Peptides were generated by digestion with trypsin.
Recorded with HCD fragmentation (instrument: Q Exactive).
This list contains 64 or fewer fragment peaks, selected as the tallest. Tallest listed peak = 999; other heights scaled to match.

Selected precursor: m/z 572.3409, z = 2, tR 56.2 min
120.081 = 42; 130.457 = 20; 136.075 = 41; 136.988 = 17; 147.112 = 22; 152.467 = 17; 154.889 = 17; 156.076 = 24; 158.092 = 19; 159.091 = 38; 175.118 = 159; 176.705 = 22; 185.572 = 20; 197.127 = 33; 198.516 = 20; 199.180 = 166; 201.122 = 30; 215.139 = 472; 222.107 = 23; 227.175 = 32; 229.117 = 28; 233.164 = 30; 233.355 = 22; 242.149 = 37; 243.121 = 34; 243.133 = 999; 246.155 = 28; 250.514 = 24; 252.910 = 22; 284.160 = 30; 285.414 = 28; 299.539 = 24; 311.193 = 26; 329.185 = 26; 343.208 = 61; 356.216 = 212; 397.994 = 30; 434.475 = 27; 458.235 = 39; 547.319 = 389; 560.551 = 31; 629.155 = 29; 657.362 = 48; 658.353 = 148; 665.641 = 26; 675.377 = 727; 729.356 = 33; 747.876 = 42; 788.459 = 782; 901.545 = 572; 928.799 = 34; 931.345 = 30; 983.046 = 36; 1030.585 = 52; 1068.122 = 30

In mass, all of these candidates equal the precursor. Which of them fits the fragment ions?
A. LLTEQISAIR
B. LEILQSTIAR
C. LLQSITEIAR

Option B.

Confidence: almost certain
Fragment matches:
158.09  y1-NH3
175.12  y1
199.18  int. IL-CO
215.14  a2
227.18  int. IL
242.15  int. LQ
243.13  b2
246.16  y2
329.19  y6-H2O 2+
356.22  b3
547.32  y5
657.36  y6-H2O
658.35  y6-NH3
675.38  y6
788.46  y7
901.55  y8
1030.59  y9